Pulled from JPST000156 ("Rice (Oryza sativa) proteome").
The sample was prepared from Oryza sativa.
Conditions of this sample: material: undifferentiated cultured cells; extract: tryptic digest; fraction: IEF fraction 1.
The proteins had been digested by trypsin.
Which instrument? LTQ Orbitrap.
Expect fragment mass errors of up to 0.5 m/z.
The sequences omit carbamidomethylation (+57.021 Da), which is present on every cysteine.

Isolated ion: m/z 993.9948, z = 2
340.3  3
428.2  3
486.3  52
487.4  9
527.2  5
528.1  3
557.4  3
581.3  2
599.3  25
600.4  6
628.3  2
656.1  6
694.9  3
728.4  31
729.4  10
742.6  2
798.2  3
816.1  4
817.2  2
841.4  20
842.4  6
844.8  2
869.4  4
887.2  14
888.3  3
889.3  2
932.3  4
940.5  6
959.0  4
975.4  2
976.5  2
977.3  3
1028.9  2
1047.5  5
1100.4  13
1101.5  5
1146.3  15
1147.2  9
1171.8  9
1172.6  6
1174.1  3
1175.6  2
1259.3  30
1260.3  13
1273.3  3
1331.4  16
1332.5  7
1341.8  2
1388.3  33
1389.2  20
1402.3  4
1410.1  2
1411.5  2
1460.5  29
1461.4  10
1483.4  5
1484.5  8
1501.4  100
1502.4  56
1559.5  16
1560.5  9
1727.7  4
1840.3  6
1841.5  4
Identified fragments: y_4 486.3, y_5 +L 599.3, y_6 +E 728.4, y_7 +I 841.4, y_8 +V 940.5, y_9 +C 1100.4, y_11 +CA 1331.4, y_12 +E 1460.5, y_13 +V 1559.5, b_5 428.2, b_6 +V 527.2, b_7 +E 656.1, b_8 +C 816.1, b_9 +A 887.2, b_11 +CV 1146.3, b_12 +I 1259.3, b_13 +E 1388.3, b_14 +L 1501.4, b_16 +PE 1727.7, y_5-H2O 581.3, b_8-H2O 798.2, b_9-H2O 869.4, b_14-H2O 1483.4, b_14-NH3 1484.5, a_7 628.3, y_4 isotope 487.4, y_5 isotope 600.4, y_6 isotope 729.4, b_8 isotope 817.2, y_7 isotope 842.4, b_9 isotope 888.3, y_9 isotope 1101.5, b_11 isotope 1147.2, b_12 isotope 1260.3, y_11 isotope 1332.5, b_13 isotope 1389.2, y_12 isotope 1461.4, b_14 isotope 1502.4, y_13 isotope 1560.5
Putative peptide: AGAEVVECACVIELPELK
Confidence: 0.99
Modified residues: only the fixed ones | Elemental formula: C85H143N21O29S2 | Monoisotopic mass: 1985.9802 Da | Intensity explained: 88% | Backbone bonds with an ion: 11 of 17 | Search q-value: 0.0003 | Residues whose order the peaks leave open: A1-V5, P15-E16, L17-K18